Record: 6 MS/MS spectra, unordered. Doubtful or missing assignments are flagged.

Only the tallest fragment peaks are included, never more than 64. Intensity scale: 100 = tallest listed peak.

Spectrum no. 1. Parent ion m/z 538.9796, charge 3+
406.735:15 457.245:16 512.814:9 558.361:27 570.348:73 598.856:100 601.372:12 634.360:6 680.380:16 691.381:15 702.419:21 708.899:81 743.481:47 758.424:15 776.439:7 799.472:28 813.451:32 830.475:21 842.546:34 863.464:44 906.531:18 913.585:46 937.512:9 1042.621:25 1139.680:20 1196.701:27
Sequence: VVGYGPEAVK(+57.02)GQLIK (moderate)
Precursor neutral mass: 1613.917 Da
Peaks accounted for:
ion	m/z
y9-H2O^2	512.81
y5	558.36
y10^2	570.35
y11^2	598.86
y12^2	680.38
y13^2	708.90
y6	743.48
y14^2	758.42
y7	842.55
y8	913.59
y9	1042.62
y10	1139.68
y11	1196.70

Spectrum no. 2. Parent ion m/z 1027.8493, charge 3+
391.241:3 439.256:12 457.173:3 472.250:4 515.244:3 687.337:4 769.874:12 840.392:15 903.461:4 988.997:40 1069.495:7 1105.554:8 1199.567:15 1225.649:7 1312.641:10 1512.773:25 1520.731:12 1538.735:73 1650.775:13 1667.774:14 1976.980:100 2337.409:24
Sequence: YAAISQDSGLVPIVEPEIMLDGEH(+57.02)GIDR (very low); else YAAISQDSGLVPIVEPEIMLDGE(+57.02)HGIDR (very low)
The fragments leave the site open.
Precursor neutral mass: 3080.526 Da
Peaks accounted for for the first candidate:
ion	m/z
PIVE internal	439.26
y13^2	769.87
y7	840.39
y17^2	989.00
b11	1105.55
y10	1199.57
y11	1312.64
y13-H2O	1520.73
y13	1538.74
y14-NH3	1650.78
y14	1667.77
y17	1976.98

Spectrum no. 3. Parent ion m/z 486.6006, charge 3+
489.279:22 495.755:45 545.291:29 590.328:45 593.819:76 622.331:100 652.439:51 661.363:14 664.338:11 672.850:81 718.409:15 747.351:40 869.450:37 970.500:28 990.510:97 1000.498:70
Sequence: ITGPVGK(+57.02)EMLMPK (very low); else LTGPVGK(+57.02)EMLMPK (very low); else ITGPVGKE(+57.02)MLMPK (very low)
Precursor neutral mass: 1456.780 Da
Peaks accounted for for the first candidate:
ion	m/z
y8^2	495.76
y9^2	545.29
y10^2	593.82
y11^2	622.33
y12-NH3^2	664.34
y12^2	672.85
b9	970.50
y8	990.51

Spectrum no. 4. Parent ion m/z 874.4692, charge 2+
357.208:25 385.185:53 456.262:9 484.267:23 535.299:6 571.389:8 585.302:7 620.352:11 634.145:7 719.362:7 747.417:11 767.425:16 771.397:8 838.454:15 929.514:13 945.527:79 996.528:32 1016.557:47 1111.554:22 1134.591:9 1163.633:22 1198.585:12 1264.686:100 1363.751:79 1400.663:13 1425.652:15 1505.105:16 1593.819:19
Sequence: PGMVVTFAPTGLTTEVK (high)
Calculated mass: 1746.9226 Da
Precursor neutral mass: 1746.924 Da
Peaks accounted for:
ion	m/z
y3-H2O	357.21
b4	385.19
a5	456.26
b5	484.27
b6	585.30
y7	747.42
y9	945.53
y10	1016.56
y11	1163.63
y12	1264.69
y13	1363.75

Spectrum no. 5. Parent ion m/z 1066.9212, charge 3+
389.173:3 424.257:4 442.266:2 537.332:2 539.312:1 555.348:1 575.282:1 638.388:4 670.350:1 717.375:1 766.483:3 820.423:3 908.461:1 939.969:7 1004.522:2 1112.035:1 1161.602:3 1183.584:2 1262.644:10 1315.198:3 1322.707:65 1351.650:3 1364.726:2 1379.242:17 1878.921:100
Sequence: AGVTILPLLSQVKPPSSFTPQEIEYLTNR (low)
Precursor neutral mass: 3197.742 Da
Peaks accounted for:
ion	m/z
b5-H2O	424.26
b5	442.27
b6-H2O	537.33
b6	555.35
PLLSQV internal	638.39
y16^2	939.97
y10	1262.64
y23^2	1322.71
y24^2	1379.24
y16	1878.92

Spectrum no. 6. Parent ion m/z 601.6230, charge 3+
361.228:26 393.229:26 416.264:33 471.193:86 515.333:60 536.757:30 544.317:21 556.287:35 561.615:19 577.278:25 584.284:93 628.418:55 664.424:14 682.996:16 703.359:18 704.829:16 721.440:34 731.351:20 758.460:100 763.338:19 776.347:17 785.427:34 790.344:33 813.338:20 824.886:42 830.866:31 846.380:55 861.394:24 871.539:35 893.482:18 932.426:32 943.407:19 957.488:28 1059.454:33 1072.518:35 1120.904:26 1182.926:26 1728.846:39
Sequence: GPYH(+15.99)LFDGDGM(+15.99)LHAIK (very low); else GP(+15.99)YHLFDGDGM(+15.99)LHAIK (very low)
The fragments leave the site open.
Precursor neutral mass: 1801.847 Da
Peaks accounted for for the first candidate:
ion	m/z
b4	471.19
y10^2	536.76
a5	556.29
YH(+15.99)LF internal	577.28
b5	584.28
a6	703.36
y7-CH4SO	721.44
b6	731.35
b14-H2O^2	763.34
y7	785.43
y14^2	824.89
b7	846.38
y9-CH4SO	893.48
y9	957.49
y10	1072.52

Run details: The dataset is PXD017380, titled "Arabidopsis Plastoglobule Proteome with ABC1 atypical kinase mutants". This sample is of Arabidopsis thaliana origin. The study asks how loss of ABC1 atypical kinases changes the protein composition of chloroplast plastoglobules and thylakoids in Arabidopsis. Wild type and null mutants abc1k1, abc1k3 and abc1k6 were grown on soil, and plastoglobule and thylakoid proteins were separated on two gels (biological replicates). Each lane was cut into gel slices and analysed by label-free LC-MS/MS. Digestion enzyme: trypsin. Source instrument: Q Exactive.